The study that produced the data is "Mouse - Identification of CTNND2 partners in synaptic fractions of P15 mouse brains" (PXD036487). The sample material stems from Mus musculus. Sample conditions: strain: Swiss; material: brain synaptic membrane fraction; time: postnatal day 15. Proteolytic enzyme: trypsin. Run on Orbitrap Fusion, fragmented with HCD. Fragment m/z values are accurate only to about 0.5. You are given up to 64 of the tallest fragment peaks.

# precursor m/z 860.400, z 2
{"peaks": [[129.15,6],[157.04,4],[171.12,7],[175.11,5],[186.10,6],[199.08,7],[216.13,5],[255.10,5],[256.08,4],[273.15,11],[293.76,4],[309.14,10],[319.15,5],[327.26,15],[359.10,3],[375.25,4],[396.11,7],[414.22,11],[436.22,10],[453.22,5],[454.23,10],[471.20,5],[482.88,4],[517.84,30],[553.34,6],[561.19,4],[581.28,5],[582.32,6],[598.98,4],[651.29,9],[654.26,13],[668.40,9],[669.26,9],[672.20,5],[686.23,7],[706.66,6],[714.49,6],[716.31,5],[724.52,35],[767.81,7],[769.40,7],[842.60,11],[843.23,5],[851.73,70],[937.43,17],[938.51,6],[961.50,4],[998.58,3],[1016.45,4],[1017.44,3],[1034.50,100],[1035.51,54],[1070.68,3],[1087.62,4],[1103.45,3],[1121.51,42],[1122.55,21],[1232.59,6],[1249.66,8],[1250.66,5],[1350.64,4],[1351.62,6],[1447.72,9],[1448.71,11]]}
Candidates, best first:
- QGSPTQSPPADTSFGSR	near certain, 99%
Elemental formula: C71H110N22O28 | Intensity explained: 75% | From protein: Regulating synaptic membrane exocytosis protein 1 (Rims1, Q99NE5) | Organism: Mus musculus | Measured neutral mass: 1718.785 Da
Ion assignments:
| m/z | ion |
|---|---|
| 175.11 | y1 |
| 319.15 | y3 |
| 553.34 | y5 |
| 654.26 | y6 |
| 769.40 | y7 |
| 937.43 | y9 |
| 1034.50 | y10 |
| 517.84 | y10++ |
| 1121.51 | y11 |
| 561.19 | y11++ |
| 1249.66 | y12 |
| 1350.64 | y13 |
| 1447.72 | y14 |
| 724.52 | y14++ |
| 767.81 | y15++ |
| 186.10 | b2 |
| 273.15 | b3 |
| 471.20 | b5 |
| 686.23 | b7 |
| 157.04 | y1-H2O |
| 1016.45 | y10-H2O |
| 1103.45 | y11-H2O |
| 1232.59 | y12-NH3 |
| 255.10 | b3-H2O |
| 453.22 | b5-H2O |
| 454.23 | b5-NH3 |
| 581.28 | b6-H2O |
| 582.32 | b6-NH3 |
| 668.40 | b7-H2O |
| 669.26 | b7-NH3 |
| 851.73 | parent-H2O++ |
| 938.51 | y9 isotope |
| 1035.51 | y10 isotope |
| 1122.55 | y11 isotope |
| 1250.66 | y12 isotope |